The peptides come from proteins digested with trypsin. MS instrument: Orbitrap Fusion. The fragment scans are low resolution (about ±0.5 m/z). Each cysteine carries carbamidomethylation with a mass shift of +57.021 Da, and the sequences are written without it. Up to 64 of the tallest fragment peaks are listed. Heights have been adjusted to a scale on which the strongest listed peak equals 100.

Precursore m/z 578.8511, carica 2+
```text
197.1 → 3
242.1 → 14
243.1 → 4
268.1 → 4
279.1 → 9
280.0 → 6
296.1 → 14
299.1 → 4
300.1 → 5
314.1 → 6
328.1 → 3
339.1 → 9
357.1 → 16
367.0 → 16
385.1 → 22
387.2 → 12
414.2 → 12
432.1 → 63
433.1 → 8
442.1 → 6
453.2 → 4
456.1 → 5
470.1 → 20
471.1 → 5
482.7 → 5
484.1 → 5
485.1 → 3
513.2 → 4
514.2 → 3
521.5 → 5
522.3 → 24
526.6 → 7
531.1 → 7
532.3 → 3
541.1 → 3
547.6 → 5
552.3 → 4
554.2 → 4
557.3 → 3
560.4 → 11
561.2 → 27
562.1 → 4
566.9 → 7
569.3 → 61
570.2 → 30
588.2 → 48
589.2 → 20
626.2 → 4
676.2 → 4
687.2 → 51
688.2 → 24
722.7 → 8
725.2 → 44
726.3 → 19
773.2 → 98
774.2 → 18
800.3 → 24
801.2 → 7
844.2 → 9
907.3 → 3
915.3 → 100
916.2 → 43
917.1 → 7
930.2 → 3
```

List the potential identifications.
LKDIVGVPTSK, 99%

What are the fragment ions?
242.1: b2+; 339.1: b3-H2O+; 357.1: b3+; 414.2: y4-H2O+; 432.1: y4+; 433.1: y4+ iso1; 442.1: a4+; 453.2: b4-NH3+; 470.1: b4+; 471.1: b4+ iso1; 522.3: y10++; 531.1: y5+; 532.3: y5+ iso1; 552.3: b5-NH3+; 569.3: b5+; 570.2: b5+ iso1; 588.2: y6+; 589.2: y6+ iso1; 626.2: b6+; 687.2: y7+; 688.2: y7+ iso1; 725.2: b7+; 726.3: b7+ iso1; 800.3: y8+; 801.2: y8+ iso1; 915.3: y9+; 916.2: y9+ iso1